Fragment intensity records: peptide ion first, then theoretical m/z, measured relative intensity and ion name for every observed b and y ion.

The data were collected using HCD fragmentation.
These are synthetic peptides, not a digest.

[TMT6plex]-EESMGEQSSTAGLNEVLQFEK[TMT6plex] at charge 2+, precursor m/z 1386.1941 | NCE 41
  376.276 [1.000] = y1
  488.255 [0.890] = b2
  575.287 [0.840] = b3
  359.213 [0.660] = b1
  892.392 [0.580] = b6
  505.318 [0.540] = y2
  652.387 [0.530] = y3
  706.328 [0.390] = b4
  1020.451 [0.370] = b7
  763.349 [0.360] = b5
  780.445 [0.330] = y4
  893.529 [0.260] = y5
  1107.483 [0.120] = b8
  1194.515 [0.110] = b9

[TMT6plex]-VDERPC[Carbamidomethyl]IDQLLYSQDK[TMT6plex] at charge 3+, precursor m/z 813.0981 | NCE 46
  607.805 [1.000] = b8++
  376.276 [0.900] = y1
  444.266 [0.790] = b2
  671.835 [0.310] = b9++
  329.239 [0.300] = b1
  573.308 [0.300] = b3
  706.393 [0.250] = y4
  491.303 [0.230] = y2
  1214.604 [0.170] = b8
  619.361 [0.110] = y3
  869.457 [0.110] = y5
  728.377 [0.090] = b10++
  729.409 [0.070] = b4
  986.493 [0.050] = b6
  493.750 [0.040] = b6++
  550.292 [0.040] = b7++
  982.541 [0.040] = y6
  784.919 [0.030] = b11++
  1342.662 [0.030] = b9
  413.735 [0.020] = b5++
  826.462 [0.020] = b5

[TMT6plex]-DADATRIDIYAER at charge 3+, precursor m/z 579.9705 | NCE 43
  175.119 [1.000] = y1
  544.283 [0.770] = b8++
  531.261 [0.720] = b3
  651.346 [0.350] = y5
  345.197 [0.230] = b1
  602.298 [0.230] = b4
  604.325 [0.230] = y10++
  538.262 [0.190] = y4
  416.234 [0.170] = b2
  766.373 [0.170] = y6
  430.227 [0.140] = b6++
  375.199 [0.120] = y3
  600.825 [0.110] = b9++
  697.357 [0.100] = y12++
  879.457 [0.100] = y7
  682.356 [0.090] = b10++
  703.346 [0.070] = b5
  304.162 [0.060] = y2
  717.875 [0.030] = b11++
  782.396 [0.030] = b12++
  486.769 [0.020] = b7++
  518.283 [0.020] = y8++
  568.807 [0.010] = y9++
  661.839 [0.010] = y11++

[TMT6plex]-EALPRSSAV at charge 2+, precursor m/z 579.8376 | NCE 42
  543.334 [1.000] = b3
  430.250 [0.510] = b2
  359.213 [0.290] = b1
  398.748 [0.230] = b5++
  800.462 [0.190] = y8
  189.123 [0.140] = y2
  616.341 [0.140] = y6
  521.298 [0.090] = b8++
  118.086 [0.070] = y1
  485.780 [0.060] = b7++
  442.264 [0.040] = b6++
  729.425 [0.040] = y7
  640.387 [0.020] = b4
  519.289 [0.010] = y5

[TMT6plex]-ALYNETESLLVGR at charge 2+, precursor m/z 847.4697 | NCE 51
  301.207 [1.000] = b1
  414.291 [0.600] = b2
  175.119 [0.380] = y1
  577.355 [0.300] = b3
  691.398 [0.260] = b4
  232.140 [0.150] = y2
  820.440 [0.150] = b5
  331.209 [0.080] = y3
  644.409 [0.060] = y6
  444.293 [0.050] = y4
  921.488 [0.050] = b6
  557.377 [0.030] = y5
  1050.531 [0.030] = b7
  773.452 [0.010] = y7
  874.499 [0.010] = y8

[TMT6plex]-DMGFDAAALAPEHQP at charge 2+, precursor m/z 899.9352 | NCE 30
  1192.587 [1.000] = b10
  1121.550 [0.490] = b9
  778.374 [0.480] = b13++
  1008.466 [0.480] = b8
  381.188 [0.360] = y3
  795.354 [0.320] = b5
  607.283 [0.290] = y5
  116.071 [0.250] = y1
  937.429 [0.250] = b7
  1418.682 [0.180] = b12
  866.392 [0.160] = b6
  345.197 [0.120] = b1
  680.328 [0.080] = b4
  678.321 [0.060] = y6
  510.231 [0.050] = y4

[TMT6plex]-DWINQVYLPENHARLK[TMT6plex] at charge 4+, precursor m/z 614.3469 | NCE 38
  597.351 [1.000] = y8++
  735.425 [0.440] = y10++
  531.276 [0.360] = b2
  644.361 [0.270] = b3
  653.893 [0.220] = y9++
  758.403 [0.160] = b4
  886.462 [0.160] = b5
  484.304 [0.140] = y6++
  345.197 [0.110] = b1
  376.276 [0.080] = y1
  398.570 [0.070] = y8+++
  784.959 [0.070] = y11++
  548.825 [0.050] = y7++
  489.360 [0.040] = y2
  985.530 [0.040] = b6
  427.282 [0.030] = y5++
  1193.695 [0.030] = y8
  358.753 [0.010] = y4++
  716.498 [0.010] = y4
  1148.594 [0.010] = b7

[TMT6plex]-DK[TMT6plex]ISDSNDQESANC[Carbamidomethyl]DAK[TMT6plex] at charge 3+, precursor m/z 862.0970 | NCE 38
  667.354 [1.000] = b8++
  447.313 [0.940] = y2
  509.303 [0.830] = b5++
  376.276 [0.370] = y1
  345.197 [0.280] = b1
  722.370 [0.270] = y4
  562.340 [0.260] = y3
  731.383 [0.250] = b9++
  994.482 [0.240] = y7
  836.413 [0.220] = y5
  1017.598 [0.190] = b5
  795.904 [0.170] = b10++
  609.840 [0.150] = b7++
  1333.700 [0.140] = b8
  702.455 [0.120] = b2
  907.451 [0.110] = y6
  451.789 [0.090] = b4++
  1123.525 [0.090] = y8
  351.731 [0.080] = b2++
  408.273 [0.080] = b3++
  552.819 [0.080] = b6++
  815.539 [0.080] = b3
  839.420 [0.080] = b11++
  1251.584 [0.070] = y9
  1218.673 [0.060] = b7
  1366.611 [0.030] = y10
  1567.686 [0.020] = y12

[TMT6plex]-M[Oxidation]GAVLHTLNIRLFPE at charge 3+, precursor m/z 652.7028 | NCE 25
  245.113 [1.000] = y2
  856.498 [0.667] = b13++
  427.741 [0.600] = b6++
  478.265 [0.533] = b7++
  620.346 [0.400] = y10++
  717.417 [0.400] = b5
  1102.625 [0.267] = y9
  604.333 [0.200] = b4
  888.494 [0.200] = y7
  1001.578 [0.200] = y8
  534.807 [0.133] = b8++
  591.829 [0.133] = b9++
  392.182 [0.067] = y3
  661.367 [0.067] = y5
  774.451 [0.067] = y6
  782.963 [0.067] = b12++